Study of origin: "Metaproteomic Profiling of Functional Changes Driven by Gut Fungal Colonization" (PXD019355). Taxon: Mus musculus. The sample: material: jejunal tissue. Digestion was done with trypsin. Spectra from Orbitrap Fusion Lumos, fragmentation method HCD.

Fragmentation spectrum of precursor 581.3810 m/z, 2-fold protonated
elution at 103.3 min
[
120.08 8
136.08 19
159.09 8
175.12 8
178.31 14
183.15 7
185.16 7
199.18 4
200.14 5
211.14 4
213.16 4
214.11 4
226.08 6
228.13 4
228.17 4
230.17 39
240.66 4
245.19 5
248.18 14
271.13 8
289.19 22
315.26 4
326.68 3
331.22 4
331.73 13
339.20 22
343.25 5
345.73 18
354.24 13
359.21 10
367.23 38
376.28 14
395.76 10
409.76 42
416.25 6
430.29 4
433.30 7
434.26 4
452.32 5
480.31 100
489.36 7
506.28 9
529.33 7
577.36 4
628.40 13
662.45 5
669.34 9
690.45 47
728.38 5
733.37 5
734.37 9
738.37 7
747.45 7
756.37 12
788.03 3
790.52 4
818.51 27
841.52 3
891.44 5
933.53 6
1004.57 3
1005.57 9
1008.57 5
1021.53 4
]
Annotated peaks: y2 +IL (245.19) | b1 +[TMT6plex]-H (367.23) | b2 +I (480.31) | b3 +P (577.36) | b4 +I (690.45) | b4²⁺ (345.73) | b5 +Q (818.51) | b5²⁺ (409.76) | a2 (452.32) | a4 (662.45) | a5 (790.52) | internal-PIQ (339.20) | tag ion (230.17)
Top hit: [TMT6plex]-HIPIQVIL [0.95]
Chemical formula: C53[13C]4H97N12[15N]O12 | Precursor mass error: -0.8 ppm | Explained intensity: 48% | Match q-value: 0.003 | Cleavage: one end was not made by the enzyme | Order not fixed by the main ion series: none